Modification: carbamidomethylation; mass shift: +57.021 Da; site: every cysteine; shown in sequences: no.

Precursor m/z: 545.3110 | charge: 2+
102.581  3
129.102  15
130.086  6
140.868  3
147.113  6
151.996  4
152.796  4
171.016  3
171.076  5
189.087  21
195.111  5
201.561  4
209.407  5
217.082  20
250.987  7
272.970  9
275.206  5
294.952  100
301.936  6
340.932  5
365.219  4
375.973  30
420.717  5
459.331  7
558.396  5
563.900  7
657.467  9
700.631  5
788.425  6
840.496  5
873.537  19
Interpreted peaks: 147.113 is y1 | 275.206 is y2 | 459.331 is y4 | 558.396 is y5 | 657.467 is y6 | 873.537 is y8 | 217.082 is b2 | 129.102 is y1-H2O | 130.086 is y1-NH3 | 189.087 is a2
Hits: {"SESEVVAIKK": "confident"}
Molecular formula: C47H84N12O17
Monoisotopic mass: 1088.6077 Da
Error: -0.3 ppm
Share of listed intensity explained: 34%
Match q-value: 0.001
Neutral mass: 1088.607 Da
Residues the ladder does not order: S1-E2, S3-E4, A7-I8

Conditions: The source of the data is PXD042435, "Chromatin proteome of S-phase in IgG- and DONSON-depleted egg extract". organism=Xenopus laevis. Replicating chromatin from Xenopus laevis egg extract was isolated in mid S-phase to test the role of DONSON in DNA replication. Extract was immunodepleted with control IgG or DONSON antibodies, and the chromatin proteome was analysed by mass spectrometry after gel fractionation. Sample details: material: egg extract replicating chromatin; fraction: band 10. The protease used was trypsin. Recorded on Orbitrap Fusion Lumos.